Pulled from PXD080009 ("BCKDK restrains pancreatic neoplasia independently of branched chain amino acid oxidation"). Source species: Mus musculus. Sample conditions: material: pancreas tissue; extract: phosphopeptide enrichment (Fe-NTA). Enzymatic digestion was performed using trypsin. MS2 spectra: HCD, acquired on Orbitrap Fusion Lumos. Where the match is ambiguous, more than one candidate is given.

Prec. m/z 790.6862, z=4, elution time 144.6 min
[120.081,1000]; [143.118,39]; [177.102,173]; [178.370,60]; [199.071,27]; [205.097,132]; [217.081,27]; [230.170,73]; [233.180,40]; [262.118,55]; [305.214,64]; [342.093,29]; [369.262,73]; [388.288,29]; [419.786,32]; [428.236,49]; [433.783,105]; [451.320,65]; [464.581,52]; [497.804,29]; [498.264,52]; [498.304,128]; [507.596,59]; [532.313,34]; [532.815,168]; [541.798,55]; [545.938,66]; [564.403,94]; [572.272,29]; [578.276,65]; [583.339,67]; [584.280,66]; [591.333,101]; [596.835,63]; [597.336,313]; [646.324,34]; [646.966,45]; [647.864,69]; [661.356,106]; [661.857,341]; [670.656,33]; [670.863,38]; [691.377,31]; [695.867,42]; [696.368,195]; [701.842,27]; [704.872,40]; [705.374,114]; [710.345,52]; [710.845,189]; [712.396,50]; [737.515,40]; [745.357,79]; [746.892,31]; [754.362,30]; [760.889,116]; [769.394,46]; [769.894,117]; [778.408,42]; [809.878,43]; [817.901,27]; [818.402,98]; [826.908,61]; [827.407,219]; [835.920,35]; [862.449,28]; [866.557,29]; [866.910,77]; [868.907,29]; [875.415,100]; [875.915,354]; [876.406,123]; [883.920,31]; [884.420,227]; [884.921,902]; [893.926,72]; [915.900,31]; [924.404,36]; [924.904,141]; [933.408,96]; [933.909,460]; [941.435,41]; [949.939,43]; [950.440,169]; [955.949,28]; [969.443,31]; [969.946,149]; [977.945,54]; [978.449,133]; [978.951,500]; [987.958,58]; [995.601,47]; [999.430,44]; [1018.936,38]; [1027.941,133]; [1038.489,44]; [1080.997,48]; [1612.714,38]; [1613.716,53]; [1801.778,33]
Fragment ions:
120.081  F immonium
591.333  b(8)(2+)
564.403  y(2)
451.320  y(1)
305.214  tag ion
541.798  b(7)(2+)
712.396  b(10)(2+)
428.236  b(5)(2+)
862.449  b(13)(2+)
Proposed peptide: (tmtpro)-LGEHNINVLEGNEQFIDAANIIK(tmtpro) (90%)
Modifications: a TMTpro tag on the N-terminus and a TMTpro tag on K23
Formula: C128[13C]14H229N33[15N]4O43
Error: -2.0 ppm
Share of listed intensity explained: 15%
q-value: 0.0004
Protein's organism: Mus musculus
Neutral mass: 3158.716 Da
Residues whose order the peaks leave open: L1-N5, I6-N7, L9-E10, G11-E13, Q14-I21